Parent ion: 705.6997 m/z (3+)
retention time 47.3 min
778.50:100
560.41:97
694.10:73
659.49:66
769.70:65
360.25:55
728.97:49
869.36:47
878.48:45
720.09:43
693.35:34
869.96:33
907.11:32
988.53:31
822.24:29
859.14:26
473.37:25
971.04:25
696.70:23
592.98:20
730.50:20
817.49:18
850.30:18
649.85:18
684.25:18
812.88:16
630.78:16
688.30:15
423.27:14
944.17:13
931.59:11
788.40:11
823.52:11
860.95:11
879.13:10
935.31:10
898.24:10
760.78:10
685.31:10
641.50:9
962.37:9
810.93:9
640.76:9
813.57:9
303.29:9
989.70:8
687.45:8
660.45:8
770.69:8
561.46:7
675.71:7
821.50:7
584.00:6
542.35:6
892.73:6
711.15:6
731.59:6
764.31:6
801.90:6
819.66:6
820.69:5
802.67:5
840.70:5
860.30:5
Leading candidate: DLGLANNAAKDTNSAVSLGQR
Chance of being right: 99%
PTMs: none
Backbone bonds with an ion: 11 of 20
Neutral mass: 2114.077 Da
Residues the ladder does not order: D1-L2, G3-L4, A5-T12
Labelled peaks: 778.50 (b(16)++); 560.41 (y(5)); 659.49 (y(6)); 360.25 (y(3)); 728.97 (b(15)++); 878.48 (b(18)++); 720.09 (b(15)-H2O++); 693.35 (b(14)++); 907.11 (b(19)++); 822.24 (b(17)++); 859.14 (y(17)++); 473.37 (y(4)); 971.04 (b(20)++); 592.98 (b(12)++); 730.50 (y(7)); 817.49 (y(8)); 649.85 (b(13)++); 944.17 (y(19)++); 931.59 (y(9)); 823.52 (y(16)++ or b(9)-NH3); 898.24 (b(19)-H2O++); 641.50 (y(6)-H2O or b(13)-NH3++); 303.29 (y(2)); 660.45 (y(6) iso1); 561.46 (y(5) iso1); 584.00 (b(12)-H2O++); 731.59 (y(7) iso1)

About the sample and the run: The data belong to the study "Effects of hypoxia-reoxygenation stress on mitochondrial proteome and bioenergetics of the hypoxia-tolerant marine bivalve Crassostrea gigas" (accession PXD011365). organism=Magallana gigas. Sample conditions: material: gill mitochondria. Enzymatic digestion was performed using trypsin. Ions fragmented via CID. Fragment tolerance: 0.5 m/z.